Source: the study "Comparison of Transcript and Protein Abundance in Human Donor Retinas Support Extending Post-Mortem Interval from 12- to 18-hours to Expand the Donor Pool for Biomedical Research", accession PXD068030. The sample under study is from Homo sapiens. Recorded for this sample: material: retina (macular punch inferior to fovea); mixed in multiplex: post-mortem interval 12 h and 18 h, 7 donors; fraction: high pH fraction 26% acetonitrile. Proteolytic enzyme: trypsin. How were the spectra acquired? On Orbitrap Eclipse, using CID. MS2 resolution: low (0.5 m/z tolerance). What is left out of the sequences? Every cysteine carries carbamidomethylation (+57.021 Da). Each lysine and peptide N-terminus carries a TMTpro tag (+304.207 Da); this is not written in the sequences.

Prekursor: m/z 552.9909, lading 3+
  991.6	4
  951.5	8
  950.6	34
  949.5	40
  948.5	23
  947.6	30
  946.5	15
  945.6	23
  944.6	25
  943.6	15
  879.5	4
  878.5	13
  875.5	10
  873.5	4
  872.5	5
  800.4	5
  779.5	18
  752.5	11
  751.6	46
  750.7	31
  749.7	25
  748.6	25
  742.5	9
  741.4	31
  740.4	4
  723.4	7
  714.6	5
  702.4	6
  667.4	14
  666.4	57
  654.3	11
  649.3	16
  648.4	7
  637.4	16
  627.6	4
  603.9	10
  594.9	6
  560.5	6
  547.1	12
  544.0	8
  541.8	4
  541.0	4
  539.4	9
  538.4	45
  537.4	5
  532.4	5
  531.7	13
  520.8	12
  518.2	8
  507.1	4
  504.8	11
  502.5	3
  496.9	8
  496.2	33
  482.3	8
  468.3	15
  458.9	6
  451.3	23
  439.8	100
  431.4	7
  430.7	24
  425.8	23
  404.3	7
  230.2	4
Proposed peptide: unknown
Observed mass: 1655.951 Da